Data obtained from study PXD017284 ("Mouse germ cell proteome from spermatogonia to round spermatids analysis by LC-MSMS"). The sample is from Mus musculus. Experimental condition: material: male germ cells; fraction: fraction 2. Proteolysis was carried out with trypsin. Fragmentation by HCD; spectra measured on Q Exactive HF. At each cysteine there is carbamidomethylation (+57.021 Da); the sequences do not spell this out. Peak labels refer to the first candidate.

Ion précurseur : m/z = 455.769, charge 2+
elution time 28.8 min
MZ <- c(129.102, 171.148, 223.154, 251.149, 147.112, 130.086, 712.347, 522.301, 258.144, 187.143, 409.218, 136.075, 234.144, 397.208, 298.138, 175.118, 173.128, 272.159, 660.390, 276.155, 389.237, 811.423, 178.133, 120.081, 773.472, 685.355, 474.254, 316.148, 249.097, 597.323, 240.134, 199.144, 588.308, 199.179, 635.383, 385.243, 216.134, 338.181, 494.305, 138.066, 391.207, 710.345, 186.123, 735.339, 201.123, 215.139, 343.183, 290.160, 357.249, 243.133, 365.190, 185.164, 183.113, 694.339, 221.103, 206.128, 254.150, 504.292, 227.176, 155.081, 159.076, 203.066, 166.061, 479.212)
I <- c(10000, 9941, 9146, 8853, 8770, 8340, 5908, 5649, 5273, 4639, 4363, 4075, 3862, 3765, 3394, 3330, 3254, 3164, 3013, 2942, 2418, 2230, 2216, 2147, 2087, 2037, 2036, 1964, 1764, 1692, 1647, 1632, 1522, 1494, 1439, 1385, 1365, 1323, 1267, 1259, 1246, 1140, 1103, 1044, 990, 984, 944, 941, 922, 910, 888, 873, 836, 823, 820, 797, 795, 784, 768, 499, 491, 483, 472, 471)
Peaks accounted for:
- 147.112: y1
- 276.155: y2
- 389.237: y3
- 660.390: y6
- 773.472: y7
- 251.149: b2
- 338.181: b3
- 409.218: b4
- 522.301: b5
- 635.383: b6
- 129.102: y1-H2O
- 130.086: y1-NH3
- 258.144: y2-H2O
- 391.207: b4-H2O
- 504.292: b5-H2O
- 223.154: a2
- 494.305: a5
- 254.150: int(LSA-H2O)
- 272.159: int(LSA)
- 385.243: int(LSAI)
Peptide call: HLSAILEK, 99%
Modifications: none | Chemical formula: C41H71N11O12 | Calculated monoisotopic mass: 909.5284 Da | Share of listed intensity explained: 49% | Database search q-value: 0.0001 | Observed mass: 909.523 Da